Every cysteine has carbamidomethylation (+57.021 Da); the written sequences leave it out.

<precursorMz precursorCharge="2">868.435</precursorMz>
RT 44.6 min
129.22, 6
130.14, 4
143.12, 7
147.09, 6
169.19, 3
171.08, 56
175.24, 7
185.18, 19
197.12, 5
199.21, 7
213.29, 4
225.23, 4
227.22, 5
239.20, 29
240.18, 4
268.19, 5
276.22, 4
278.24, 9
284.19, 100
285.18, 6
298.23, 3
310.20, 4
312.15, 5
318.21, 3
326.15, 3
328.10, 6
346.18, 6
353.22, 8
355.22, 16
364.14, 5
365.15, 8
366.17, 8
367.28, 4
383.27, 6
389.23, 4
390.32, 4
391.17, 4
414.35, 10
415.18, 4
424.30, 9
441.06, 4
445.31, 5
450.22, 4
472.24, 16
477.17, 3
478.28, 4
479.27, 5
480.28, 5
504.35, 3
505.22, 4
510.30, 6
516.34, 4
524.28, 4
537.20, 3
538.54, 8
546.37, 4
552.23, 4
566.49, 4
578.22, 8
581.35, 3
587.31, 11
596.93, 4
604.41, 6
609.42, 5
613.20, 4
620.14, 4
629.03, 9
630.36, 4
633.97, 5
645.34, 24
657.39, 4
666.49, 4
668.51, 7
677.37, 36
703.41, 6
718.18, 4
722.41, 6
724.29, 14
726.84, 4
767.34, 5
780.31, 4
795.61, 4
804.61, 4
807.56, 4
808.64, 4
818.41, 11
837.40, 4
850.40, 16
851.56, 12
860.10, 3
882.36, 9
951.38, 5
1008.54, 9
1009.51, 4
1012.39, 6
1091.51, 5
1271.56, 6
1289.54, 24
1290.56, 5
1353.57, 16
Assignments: y1 (147.09) | y2 (278.24) | y3 (415.18) | y4 (472.24) | y5 (587.31) | y6 (724.29) | y7 (837.40) | y8 (951.38) | y9 (1008.54) | y11++ (629.03) | y12 (1353.57) | y12++ (677.37) | b2 (171.08) | b3 (284.19) | b4 (383.27) | b5 (480.28) | b6 (581.35) | b4-H2O (365.15) | b8-H2O (767.34) | b9-NH3 (882.36) | a2 (143.12) | a4 (355.22) | y9 13C (1009.51)
Interpretation: VALVPTM[+15.9949]GNLHDGHMK
Conf.: 99%
Modified residues: oxidation on M7
Formula: C74H122N22O22S2
Explained intensity: 43%
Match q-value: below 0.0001

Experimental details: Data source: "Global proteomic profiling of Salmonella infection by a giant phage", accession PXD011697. The sample was taken from Salmonella phage SPN3US. Sample conditions: material: cells; medium: M9CA medium with glucose. Protease for the digest: trypsin. Recorded on Orbitrap Fusion Lumos. Low-resolution MS/MS; allow 0.5 m/z on fragment masses.